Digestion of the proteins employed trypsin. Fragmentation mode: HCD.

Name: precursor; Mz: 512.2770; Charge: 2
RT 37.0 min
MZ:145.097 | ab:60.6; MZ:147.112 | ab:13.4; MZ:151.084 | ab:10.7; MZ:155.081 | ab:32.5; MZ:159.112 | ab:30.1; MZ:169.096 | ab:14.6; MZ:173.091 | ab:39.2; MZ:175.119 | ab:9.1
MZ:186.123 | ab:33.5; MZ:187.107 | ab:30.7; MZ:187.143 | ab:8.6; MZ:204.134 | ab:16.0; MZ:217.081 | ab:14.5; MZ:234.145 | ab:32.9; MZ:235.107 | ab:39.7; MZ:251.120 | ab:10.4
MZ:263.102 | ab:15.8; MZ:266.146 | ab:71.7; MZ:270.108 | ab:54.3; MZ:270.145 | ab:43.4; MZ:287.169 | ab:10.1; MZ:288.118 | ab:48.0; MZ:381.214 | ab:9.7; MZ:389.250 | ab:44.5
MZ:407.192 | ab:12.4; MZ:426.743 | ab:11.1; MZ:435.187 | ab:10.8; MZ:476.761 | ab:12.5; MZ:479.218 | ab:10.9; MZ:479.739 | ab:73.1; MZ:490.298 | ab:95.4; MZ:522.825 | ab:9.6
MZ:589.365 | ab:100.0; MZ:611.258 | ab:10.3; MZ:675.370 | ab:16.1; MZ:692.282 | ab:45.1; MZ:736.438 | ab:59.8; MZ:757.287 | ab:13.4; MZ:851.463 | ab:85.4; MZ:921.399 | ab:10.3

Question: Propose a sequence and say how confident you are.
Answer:
- ATDFVTK[+57.0215]GK	90%

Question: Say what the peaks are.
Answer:
589.365  y5
490.298  y4
851.463  y7
145.097  a2
736.438  y6
270.108  b3-H2O
288.118  b3
389.250  y3
235.107  int(DF-CO)
173.091  b2
186.123  y2-H2O
155.081  b2-H2O
187.107  y2-NH3
204.134  y2
263.102  int(DF)
217.081  int(TD)
147.112  y1
476.761  y8++
407.192  a4
435.187  b4
287.169  int(TK[+57.0215])